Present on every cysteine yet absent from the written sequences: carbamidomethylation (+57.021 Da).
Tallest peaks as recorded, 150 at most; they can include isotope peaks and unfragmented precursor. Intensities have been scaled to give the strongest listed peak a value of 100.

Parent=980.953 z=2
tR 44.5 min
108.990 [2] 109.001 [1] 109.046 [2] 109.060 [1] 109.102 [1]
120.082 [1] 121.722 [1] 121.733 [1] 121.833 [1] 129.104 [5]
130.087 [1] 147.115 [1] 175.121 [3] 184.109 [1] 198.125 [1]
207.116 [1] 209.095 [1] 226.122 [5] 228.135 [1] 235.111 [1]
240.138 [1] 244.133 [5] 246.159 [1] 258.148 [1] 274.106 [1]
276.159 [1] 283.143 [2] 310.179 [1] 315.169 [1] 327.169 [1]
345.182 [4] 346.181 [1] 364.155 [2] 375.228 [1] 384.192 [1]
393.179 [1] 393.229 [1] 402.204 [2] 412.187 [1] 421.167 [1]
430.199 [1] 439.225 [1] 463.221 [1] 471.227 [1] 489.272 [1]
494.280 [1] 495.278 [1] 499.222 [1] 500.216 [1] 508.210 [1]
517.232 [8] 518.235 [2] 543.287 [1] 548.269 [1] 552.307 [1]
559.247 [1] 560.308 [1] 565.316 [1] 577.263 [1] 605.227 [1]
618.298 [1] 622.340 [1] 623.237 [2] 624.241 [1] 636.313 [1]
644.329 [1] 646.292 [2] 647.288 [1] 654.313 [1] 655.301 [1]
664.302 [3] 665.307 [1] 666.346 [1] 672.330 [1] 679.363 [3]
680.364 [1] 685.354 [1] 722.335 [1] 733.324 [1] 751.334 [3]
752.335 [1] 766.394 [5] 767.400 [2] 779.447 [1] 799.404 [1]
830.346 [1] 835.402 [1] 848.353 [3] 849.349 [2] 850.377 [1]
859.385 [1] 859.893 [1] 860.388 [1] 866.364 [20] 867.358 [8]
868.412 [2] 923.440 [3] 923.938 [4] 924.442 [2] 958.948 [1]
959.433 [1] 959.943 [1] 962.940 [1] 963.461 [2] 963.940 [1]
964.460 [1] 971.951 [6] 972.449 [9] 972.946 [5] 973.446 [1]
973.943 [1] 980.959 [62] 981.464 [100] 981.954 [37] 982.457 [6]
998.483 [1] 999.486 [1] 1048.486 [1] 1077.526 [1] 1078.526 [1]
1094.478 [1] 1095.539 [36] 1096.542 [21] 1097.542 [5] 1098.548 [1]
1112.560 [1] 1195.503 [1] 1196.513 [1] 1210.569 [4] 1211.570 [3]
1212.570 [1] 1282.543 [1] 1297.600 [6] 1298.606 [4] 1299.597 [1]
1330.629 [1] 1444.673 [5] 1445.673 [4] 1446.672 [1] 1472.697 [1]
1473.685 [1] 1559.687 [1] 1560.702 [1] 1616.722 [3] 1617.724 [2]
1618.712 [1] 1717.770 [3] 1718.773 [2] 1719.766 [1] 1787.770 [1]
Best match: DKTGDFSDPMTSGGATFAR, 0.99
Monoisotopic mass: 1959.8633 Da
Bonds covered: 17 of 18
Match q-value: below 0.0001
Marked peaks: 1095.54 y11, 1096.54 y11 M+1, 866.36 b8, 972.45 prec-18(2+) M+1, 517.23 b5, 1297.60 y13, 971.95 prec-18(2+), 1097.54 y11 M+2, 244.13 b2, 226.12 b2-18, 1444.67 y14, 972.95 prec-18(2+) M+2, 766.39 y8, 1210.57 y12, 1298.61 y13 M+1, 923.94 y18(2+) M+1, 345.18 b3, 1445.67 y14 M+1, 664.30 b6, 923.44 y18(2+), 751.33 b7, 848.35 b8-18, 679.36 y7, 175.12 y1, 1616.72 y16, 1211.57 y12 M+1, 1717.77 y17, 1617.72 y16 M+1, 1718.77 y17 M+1, 402.20 b4, 767.40 y8 M+1, 518.24 b5 M+1, 646.29 b6-18, 924.44 y18(2+) M+2, 849.35 b8-18 M+1, 499.22 b5-18, 235.11 internal-FS, 494.28 y4, 246.16 y2, 274.11 internal-TGD, 998.48 y10, 1446.67 y14 M+2, 622.34 y6, 327.17 b3-18, 680.36 y7 M+1, 733.32 b7-18, 393.23 y3, 973.45 prec-18(2+) M+3, 665.31 b6 M+1, 752.34 b7 M+1, 120.08 immonium F, 1560.70 y15 M+1, 207.12 internal-FS-28, 1559.69 y15, 1077.53 y11-18, 1212.57 y12 M+2, 859.39 y17(2+), 859.89 y17(2+) M+1, 1719.77 y17 M+2, 1195.50 b11, 1078.53 y11-18 M+1, 346.18 b3 M+1, 565.32 y5, 999.49 y10 M+1, 1282.54 b12, 384.19 b4-18, 850.38 y17-18(2+), 1196.51 b11 M+1, 860.39 y17(2+) M+2, 1098.55 y11 M+3, 548.27 y11(2+)

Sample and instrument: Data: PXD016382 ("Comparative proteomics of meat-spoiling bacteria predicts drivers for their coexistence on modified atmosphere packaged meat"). Conditions of this sample: material: bacterial cells; medium: meat simulation medium; time: exponential growth phase. The proteins had been digested by trypsin. Data were collected with HCD fragmentation on Q Exactive HF-X.